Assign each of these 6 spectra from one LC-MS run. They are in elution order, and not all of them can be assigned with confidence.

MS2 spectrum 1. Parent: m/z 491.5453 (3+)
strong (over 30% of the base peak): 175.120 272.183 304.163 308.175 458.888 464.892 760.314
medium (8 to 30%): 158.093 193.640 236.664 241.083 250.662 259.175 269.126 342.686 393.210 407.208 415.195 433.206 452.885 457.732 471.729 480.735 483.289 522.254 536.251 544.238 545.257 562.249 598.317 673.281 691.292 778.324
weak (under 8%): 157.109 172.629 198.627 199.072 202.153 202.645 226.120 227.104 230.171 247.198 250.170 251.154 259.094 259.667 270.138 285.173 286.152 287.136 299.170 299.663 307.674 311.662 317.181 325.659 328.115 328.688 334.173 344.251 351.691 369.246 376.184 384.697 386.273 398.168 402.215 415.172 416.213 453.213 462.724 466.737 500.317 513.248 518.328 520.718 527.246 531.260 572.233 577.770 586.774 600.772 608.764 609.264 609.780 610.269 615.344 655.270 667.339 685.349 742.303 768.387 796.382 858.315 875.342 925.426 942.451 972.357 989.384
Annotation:
y1: 175.120
y2: 304.163
y3: 433.206
y4: 562.249
y5: 691.292
b1: 386.273
b1++: 193.640
b2: 500.317
b2++: 250.662
b3: 615.344
b3++: 308.175
b6++: 520.718
y1-H2O: 157.109
y1-NH3: 158.093
y2-H2O: 286.152
y2-NH3: 287.136
y3-H2O: 415.195
y4-H2O: 544.238
y5-H2O: 673.281
y6-H3PO4: 760.314
y7-H3PO4: 875.342
y8-H3PO4: 989.384
b2-NH3: 483.289
b3-NH3: 598.317
b3-H2O++: 299.170
b3-NH3++: 299.663
b4-H3PO4++: 342.686
b5-H3PO4++: 407.208
b6-H3PO4: 942.451
b6-H3PO4++: 471.729
b7-H3PO4++: 536.251
b8-H3PO4++: 600.772
parent-H3PO4+++: 458.888
internal EE-H2O: 241.083
internal EE: 259.094
intact tag: 230.171
Shortlist:
1. (tmt)-RNDS(ph)EEEER [0.99]
Modified residues: a TMT 6/10/11-plex tag on the N-terminus and phosphorylation on S4
Cleavages seen: 8 of 8
Protein's organism: Homo sapiens
Measured neutral mass: 1471.614 Da

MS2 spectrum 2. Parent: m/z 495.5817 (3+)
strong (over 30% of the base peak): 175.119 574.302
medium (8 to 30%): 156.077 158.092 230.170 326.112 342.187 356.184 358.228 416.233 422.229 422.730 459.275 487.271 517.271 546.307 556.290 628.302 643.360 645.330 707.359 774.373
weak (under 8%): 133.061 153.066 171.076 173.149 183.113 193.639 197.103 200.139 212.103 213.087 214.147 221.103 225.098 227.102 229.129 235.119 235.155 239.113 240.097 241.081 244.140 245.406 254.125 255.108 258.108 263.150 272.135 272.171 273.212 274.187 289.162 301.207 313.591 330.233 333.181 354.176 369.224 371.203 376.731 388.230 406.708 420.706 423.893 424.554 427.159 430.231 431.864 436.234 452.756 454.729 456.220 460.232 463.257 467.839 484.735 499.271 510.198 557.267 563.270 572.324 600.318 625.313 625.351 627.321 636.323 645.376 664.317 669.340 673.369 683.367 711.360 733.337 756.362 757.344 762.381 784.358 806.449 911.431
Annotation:
y1: 175.119
y2: 289.162
y3: 388.230
y4: 517.271
y5: 645.330
y6: 774.373
y7: 911.431
y7++: 456.220
b1: 358.228
b2: 487.271
b3: 574.302
b4: 711.360
b4++: 356.184
b5++: 420.706
b6++: 484.735
y1-NH3: 158.092
y2-NH3: 272.135
y3-NH3: 371.203
y5-H2O: 627.321
y5-NH3: 628.302
y6-H2O: 756.362
y6-NH3: 757.344
b3-H2O: 556.290
a1: 330.233
a2: 459.275
a3: 546.307
a4: 683.367
internal SH-CO: 197.103
internal SH: 225.098
internal EQ-H2O: 240.097
internal EQ: 258.108
intact tag: 230.170
Shortlist:
1. (tmt)-QESHEQEVNR [0.99]
Modified residues: a TMT 6/10/11-plex tag on the N-terminus
Cleavages seen: 9 of 9
Protein's organism: Homo sapiens
Measured neutral mass: 1483.723 Da

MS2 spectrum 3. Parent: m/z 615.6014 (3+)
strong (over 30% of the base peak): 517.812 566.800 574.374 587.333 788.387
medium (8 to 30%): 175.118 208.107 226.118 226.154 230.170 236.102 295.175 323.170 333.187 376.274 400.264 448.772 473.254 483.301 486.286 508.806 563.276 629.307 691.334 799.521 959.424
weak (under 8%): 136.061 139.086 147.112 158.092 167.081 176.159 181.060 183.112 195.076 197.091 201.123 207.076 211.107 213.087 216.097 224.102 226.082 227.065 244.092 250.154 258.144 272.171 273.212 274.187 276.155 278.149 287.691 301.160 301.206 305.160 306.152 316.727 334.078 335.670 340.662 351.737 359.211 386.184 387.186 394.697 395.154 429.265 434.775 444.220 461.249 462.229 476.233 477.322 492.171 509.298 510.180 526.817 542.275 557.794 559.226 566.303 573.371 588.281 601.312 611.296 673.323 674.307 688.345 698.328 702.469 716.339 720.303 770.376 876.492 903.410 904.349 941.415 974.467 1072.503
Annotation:
y1: 175.118
y3: 333.187
y4: 462.229
y5: 563.276
y6: 691.334
y7: 788.387
y7++: 394.697
y8: 903.410
b1: 359.211
b2: 473.254
y1-NH3: 158.092
y4-H2O: 444.220
y6-H2O: 673.323
y6-NH3: 674.307
y7-H2O: 770.376
y7-NH3++: 386.184
b3-H3PO4: 542.275
b4-H3PO4: 629.307
b5-H3PO4: 716.339
b7-H3PO4: 959.424
intact tag: 230.170
Shortlist:
1. (tmt)-ENS(ph)SSQDPQTEGTR [0.55]
2. (tmt)-ENSS(ph)SQDPQTEGTR [0.25]
3. (tmt)-ENSSS(ph)QDPQTEGTR [0.20]
The site of the modification is ambiguous.
Protein's organism: Homo sapiens
Measured neutral mass: 1843.782 Da

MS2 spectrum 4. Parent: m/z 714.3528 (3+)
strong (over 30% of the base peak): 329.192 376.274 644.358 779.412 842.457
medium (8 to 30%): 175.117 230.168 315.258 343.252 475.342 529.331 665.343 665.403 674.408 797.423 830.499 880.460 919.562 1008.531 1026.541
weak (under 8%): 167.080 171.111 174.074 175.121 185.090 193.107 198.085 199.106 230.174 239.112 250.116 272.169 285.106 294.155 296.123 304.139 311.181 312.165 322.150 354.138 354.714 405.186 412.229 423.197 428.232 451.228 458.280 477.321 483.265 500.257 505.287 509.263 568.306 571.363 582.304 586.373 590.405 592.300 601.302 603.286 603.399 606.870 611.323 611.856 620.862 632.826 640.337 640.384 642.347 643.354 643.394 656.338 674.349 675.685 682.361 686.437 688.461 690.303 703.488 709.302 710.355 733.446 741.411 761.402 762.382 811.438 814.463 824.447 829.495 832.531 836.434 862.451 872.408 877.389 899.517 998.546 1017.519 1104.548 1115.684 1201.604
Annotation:
y1: 175.117
y3: 329.192
y7: 709.302
y9: 877.389
b1: 343.252
b2: 529.331
b3: 644.358
b4: 741.411
b5: 842.457
b7: 1026.541
b8++: 582.304
b9++: 632.826
y3-H2O: 311.181
y3-NH3: 312.165
y4-H3PO4: 412.229
y5-H3PO4: 483.265
y7-H3PO4: 611.323
y8-H3PO4: 682.361
y9-H3PO4: 779.412
y10-H3PO4: 880.460
y11-H3PO4: 1017.519
y11-H3PO4++: 509.263
y12-H3PO4: 1104.548
y13-H3PO4: 1201.604
y13-H3PO4++: 601.302
b5-H2O: 824.447
b7-H2O: 1008.531
a1: 315.258
a5: 814.463
a7: 998.546
internal PS-H2O: 167.080
internal PT-CO: 171.111
internal PS: 185.090
internal PT: 199.106
internal HT: 239.112
internal PSH-H2O: 304.139
internal PSH: 322.150
internal TPSH: 423.197
intact tag: 230.168
Shortlist:
1. (tmt)-IWDPTPSHTPAGAAT(ph)PGR [0.99]
Modified residues: a TMT 6/10/11-plex tag on the N-terminus and phosphorylation on T15
Cleavages seen: 11 of 17
Protein's organism: Homo sapiens
Measured neutral mass: 2140.037 Da

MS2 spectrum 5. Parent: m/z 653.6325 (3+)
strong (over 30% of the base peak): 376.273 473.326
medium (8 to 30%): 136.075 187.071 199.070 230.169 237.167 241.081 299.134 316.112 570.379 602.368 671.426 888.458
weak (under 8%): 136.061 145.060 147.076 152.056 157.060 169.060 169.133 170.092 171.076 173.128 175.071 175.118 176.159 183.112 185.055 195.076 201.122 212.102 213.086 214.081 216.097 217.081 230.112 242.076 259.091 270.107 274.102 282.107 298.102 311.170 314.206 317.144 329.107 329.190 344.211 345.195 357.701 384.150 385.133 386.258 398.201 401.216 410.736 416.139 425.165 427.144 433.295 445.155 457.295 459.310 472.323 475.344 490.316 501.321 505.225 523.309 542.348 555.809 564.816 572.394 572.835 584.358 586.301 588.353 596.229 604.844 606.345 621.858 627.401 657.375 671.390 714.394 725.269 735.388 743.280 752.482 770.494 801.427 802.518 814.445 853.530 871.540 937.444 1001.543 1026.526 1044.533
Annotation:
y1: 376.273
y2: 473.326
y2++: 237.167
y3: 588.353
b2: 259.091
b3: 316.112
b4: 445.155
y4-H3PO4: 657.375
y4-H3PO4++: 329.190
y5-H3PO4: 714.394
y5-H3PO4++: 357.701
y6-H3PO4: 801.427
y6-H3PO4++: 401.216
y7-H3PO4: 888.458
y8-H3PO4: 1001.543
b2-H2O: 241.081
b3-H2O: 298.102
b4-H2O: 427.144
b7-H2O: 743.280
internal SG: 145.060
internal SS-CO: 147.076
internal SS-H2O: 157.060
internal EG-H2O: 169.060
internal TV-CO: 173.128
internal SS: 175.071
internal TV-H2O: 183.112
internal EG: 187.071
internal ES-H2O: 199.070
internal TV: 201.122
internal QT-H2O: 212.102
internal DP: 213.086
internal SQ: 216.097
internal ES: 217.081
internal QT: 230.112
internal GES: 274.102
internal SQT-H2O: 299.134
internal TVL: 314.206
internal SQT: 317.144
intact tag: 230.169
Shortlist:
1. (ac)-SEGESQTVLSSGS(ph)DPK(tmt) [0.98]
Modified residues: acetylation on the N-terminus, phosphorylation on S13 and a TMT 6/10/11-plex tag on K16
Cleavages seen: 6 of 15
Protein's organism: Homo sapiens
Measured neutral mass: 1957.876 Da

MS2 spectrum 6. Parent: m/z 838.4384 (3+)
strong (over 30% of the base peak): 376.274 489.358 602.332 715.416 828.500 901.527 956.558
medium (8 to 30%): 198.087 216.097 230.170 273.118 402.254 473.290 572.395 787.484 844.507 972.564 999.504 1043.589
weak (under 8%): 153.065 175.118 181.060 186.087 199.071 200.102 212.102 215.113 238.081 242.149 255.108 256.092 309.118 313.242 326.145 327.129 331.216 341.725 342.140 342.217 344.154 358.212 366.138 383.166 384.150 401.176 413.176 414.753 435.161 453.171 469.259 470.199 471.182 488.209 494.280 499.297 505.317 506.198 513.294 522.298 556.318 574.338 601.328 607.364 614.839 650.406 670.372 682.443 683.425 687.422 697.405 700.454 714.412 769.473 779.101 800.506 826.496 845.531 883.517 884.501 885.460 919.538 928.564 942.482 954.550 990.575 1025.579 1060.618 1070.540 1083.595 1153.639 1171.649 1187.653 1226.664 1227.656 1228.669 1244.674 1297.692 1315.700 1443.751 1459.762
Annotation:
y1: 376.274
y2: 489.358
y3: 670.372
y5: 885.460
y6: 942.482
y7: 999.504
y8: 1070.540
b1: 331.216
b2: 402.254
b3: 473.290
b4: 602.332
b5: 715.416
b6: 828.500
b7: 956.558
b8: 1043.589
b9: 1171.649
b10: 1228.669
b11: 1315.700
b12: 1443.751
y3-H3PO4: 572.395
y4-H3PO4: 700.454
y5-H3PO4: 787.484
y6-H3PO4: 844.507
y7-H3PO4: 901.527
y8-H3PO4: 972.564
y10-H3PO4: 1187.653
y11-H3PO4: 1244.674
y13-H3PO4: 1459.762
b5-H2O: 697.405
b8-H2O: 1025.579
b9-H2O: 1153.639
b11-H2O: 1297.692
a4: 574.338
a5: 687.422
a6: 800.506
a7: 928.564
internal QG: 186.087
internal QS-H2O: 198.087
internal QA: 200.102
internal QS: 216.097
internal LQ: 242.149
internal SQG-H2O: 255.108
internal SQG: 273.118
internal QSQ-H2O: 326.145
internal QSQ: 344.154
internal QSQG: 401.176
intact tag: 230.170
Shortlist:
1. (tmt)-TAAELLQSQGSQAGGSQT(ph)LK(tmt) [0.99]
Modified residues: a TMT 6/10/11-plex tag on the N-terminus, phosphorylation on T18 and a TMT 6/10/11-plex tag on K20
Cleavages seen: 18 of 19
Protein's organism: Homo sapiens
Measured neutral mass: 2512.293 Da

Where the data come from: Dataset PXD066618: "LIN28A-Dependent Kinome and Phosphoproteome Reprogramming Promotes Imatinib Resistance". Species: Homo sapiens. The study compares the proteome and phosphoproteome of the K562 chronic myeloid leukemia cell line with an imatinib-resistant derivative (ImR), cultured with or without imatinib, to find mediators of tyrosine kinase inhibitor resistance. Further TMT plexes compare ImR cells with LIN28A shRNA knockdown against scrambled control, and K562 cells overexpressing LIN28A against empty vector. Each run is a high-pH fraction of one multiplexed TMT-11plex pool, so conditions are mixed within each run. Experimental condition: material: cells; medium: IMDM with GlutaMAX and 10% fetal bovine serum; extract: pSer/pThr phosphopeptides (Ti4+-IMAC). Proteins were subjected to digestion with trypsin. Recorded with HCD fragmentation (instrument: Q Exactive Plus).